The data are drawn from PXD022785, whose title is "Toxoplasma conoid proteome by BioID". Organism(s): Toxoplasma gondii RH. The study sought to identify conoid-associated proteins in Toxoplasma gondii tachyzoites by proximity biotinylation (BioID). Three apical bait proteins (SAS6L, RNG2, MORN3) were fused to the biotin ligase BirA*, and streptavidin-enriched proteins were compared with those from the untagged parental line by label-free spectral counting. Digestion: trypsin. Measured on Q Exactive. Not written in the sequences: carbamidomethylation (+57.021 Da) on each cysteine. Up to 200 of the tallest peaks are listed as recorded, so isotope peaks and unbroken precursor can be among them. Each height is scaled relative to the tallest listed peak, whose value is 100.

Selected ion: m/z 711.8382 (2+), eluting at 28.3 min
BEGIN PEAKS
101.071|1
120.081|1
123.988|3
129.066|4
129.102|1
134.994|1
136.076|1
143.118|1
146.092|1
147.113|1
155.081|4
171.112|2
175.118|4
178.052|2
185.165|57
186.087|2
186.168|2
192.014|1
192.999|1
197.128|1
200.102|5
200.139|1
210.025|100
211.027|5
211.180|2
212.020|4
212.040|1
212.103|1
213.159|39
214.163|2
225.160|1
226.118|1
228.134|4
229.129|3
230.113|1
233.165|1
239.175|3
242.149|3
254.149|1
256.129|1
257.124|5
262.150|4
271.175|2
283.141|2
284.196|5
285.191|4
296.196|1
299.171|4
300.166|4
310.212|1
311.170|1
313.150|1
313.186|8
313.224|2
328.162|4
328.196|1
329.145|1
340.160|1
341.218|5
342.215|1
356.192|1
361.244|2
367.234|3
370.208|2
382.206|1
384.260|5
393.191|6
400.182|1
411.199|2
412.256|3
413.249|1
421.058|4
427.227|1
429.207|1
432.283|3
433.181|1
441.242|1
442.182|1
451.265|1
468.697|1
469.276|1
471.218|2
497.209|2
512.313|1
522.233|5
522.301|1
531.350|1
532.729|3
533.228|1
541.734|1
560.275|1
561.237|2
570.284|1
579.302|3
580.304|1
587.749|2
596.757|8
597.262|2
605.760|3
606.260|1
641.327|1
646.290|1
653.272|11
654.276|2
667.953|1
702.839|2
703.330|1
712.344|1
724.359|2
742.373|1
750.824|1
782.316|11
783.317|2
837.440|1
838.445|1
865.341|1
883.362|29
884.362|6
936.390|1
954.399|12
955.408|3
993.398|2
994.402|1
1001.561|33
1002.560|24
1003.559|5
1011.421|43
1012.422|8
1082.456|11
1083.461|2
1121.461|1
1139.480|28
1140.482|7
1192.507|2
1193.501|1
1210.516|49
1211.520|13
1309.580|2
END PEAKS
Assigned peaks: 185.165 a2, 1210.516 y12, 1011.421 y9, 213.159 b2, 883.362 y7, 1139.480 y11, 1211.520 y12 iso1, 954.399 y8, 782.316 y6, 653.272 y5, 1082.456 y10, 1012.422 y9 iso1, 596.757 y12-H2O 2+, 1140.482 y11 iso1, 393.191 y3, 884.362 y7 iso1, 522.233 y4, 257.124 AGAG internal, 341.218 b4, 200.102 AGA internal, 284.196 b3, 384.260 a5, 299.171 VAGA internal, 129.066 AG internal, 262.150 y2, 228.134 VAG internal, 175.118 y1, 605.760 y12 2+, 412.256 b5, 532.729 y10-H2O 2+, 955.408 y8 iso1, 186.168 a2 iso1, 561.237 y11-H2O 2+, 1083.461 y10 iso1, 497.209 y9-H2O 2+, 1192.507 y12-H2O, 186.087 GAG internal, 171.112 VA internal, 597.262 y12-H2O 2+ iso1, 702.839 parent-H2O 2+, 783.317 y6 iso1, 214.163 b2 iso1, 313.224 a4, 654.276 y5 iso1, 1309.580 y13, 101.071 AG-CO internal, 936.390 y8-H2O, 212.103 GAT-H2O internal, 1193.501 y12-H2O iso1, 1121.461 y11-H2O, 606.260 y12 2+ iso1, 703.330 parent-NH3 2+, 533.228 y10-H2O 2+ iso1, 468.697 y8-H2O 2+, 522.301 b7-H2O, 230.113 GAT internal, 469.276 b6, 541.734 y10 2+, 433.181 y7-H2O 2+, 442.182 y7 2+, 646.290 y13-H2O 2+, 143.118 VA-CO internal, 451.265 b6-H2O
Best match: LVAGAGATEMEMSR (0.99)
Modified residues: none | Backbone bonds with an ion: 13 of 13 | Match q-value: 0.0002 | Protein: CCT-theta (BN1205_035610, A0A125YSE3) | Position in protein: 406-419 | Precursor neutral mass: 1421.662 Da